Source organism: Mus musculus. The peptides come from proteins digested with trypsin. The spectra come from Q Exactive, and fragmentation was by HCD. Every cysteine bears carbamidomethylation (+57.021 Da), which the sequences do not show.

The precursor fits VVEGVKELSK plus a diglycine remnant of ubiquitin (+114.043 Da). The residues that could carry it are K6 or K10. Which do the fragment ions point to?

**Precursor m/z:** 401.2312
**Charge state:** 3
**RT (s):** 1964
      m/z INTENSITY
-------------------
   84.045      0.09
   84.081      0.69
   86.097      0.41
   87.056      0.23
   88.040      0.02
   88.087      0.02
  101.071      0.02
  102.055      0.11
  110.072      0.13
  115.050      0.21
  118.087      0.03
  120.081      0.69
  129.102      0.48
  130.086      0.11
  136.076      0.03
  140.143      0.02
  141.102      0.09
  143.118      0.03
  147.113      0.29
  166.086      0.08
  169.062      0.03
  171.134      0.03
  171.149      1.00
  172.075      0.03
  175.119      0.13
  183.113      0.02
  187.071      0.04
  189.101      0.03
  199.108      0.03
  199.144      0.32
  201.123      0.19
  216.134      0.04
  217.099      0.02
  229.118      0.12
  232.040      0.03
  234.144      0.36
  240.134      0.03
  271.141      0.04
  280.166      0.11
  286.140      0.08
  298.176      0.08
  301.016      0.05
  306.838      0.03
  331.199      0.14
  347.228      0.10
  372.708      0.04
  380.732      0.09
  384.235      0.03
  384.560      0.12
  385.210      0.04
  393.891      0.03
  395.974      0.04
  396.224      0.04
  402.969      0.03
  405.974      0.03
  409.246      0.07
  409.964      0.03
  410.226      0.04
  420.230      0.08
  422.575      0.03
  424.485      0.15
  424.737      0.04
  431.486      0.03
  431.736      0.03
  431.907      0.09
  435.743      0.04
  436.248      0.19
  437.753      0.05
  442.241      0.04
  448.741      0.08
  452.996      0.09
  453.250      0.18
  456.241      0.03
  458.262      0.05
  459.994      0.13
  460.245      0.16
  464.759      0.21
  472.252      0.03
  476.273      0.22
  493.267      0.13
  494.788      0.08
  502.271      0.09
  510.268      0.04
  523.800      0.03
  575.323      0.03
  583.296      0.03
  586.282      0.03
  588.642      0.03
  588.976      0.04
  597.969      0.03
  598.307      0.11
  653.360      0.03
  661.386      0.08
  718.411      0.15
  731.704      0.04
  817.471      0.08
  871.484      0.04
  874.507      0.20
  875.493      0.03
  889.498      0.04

With the modification on K6 there is a fit to y1 at 147.113, y2 at 234.144 and y4 at 476.273; with it on K10 there is not. The site turns out to be K6: VVEGVK[GG]ELSK.

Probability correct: 99%
Annotated peaks: 147.11 (y1), 234.14 (y2), 347.23 (y3), 476.27 (y4), 718.41 (y5), 817.47 (y6), 409.25 (y6²⁺), 874.51 (y7), 437.75 (y7²⁺), 502.27 (y8²⁺), 199.14 (b2), 385.21 (b4), 129.10 (y1-H2O), 130.09 (y1-NH3), 216.13 (y2-H2O), 458.26 (y4-H2O), 493.27 (y8-H2O²⁺), 171.15 (a2), 286.14 (int VEG), 84.05 (immonium E-H2O), 84.08 (immonium K-NH3), 86.10 (immonium L/I), 102.06 (immonium E)